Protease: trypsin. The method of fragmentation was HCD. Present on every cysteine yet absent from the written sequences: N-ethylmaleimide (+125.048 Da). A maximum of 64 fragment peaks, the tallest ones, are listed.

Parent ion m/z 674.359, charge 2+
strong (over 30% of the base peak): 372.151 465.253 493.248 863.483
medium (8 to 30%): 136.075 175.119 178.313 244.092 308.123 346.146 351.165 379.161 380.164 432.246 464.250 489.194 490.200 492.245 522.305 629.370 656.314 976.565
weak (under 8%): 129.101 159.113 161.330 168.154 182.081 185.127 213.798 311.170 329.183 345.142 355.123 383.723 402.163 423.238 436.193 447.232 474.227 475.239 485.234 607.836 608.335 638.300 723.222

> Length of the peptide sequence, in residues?
13 residues long.

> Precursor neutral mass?
1346.703 Da, calculated as (m/z − 1.00728) × 2.

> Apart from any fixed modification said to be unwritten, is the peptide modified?
No modification to report.

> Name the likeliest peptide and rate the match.
DQQLPHGVVGAAR (confidence 99%)

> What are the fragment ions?
y1 = 175.119, y7 = 629.370, y8^2 = 383.723, y9 = 863.483, y9^2 = 432.246, y10 = 976.565, b2 = 244.092, b3 = 372.151, b4 = 485.234, y12-17^2 = 608.335, b3-17 = 355.123

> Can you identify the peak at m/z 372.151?
The ion b3 accounts for m/z 372.151: the first 3 residues (DQQ), charge 1+.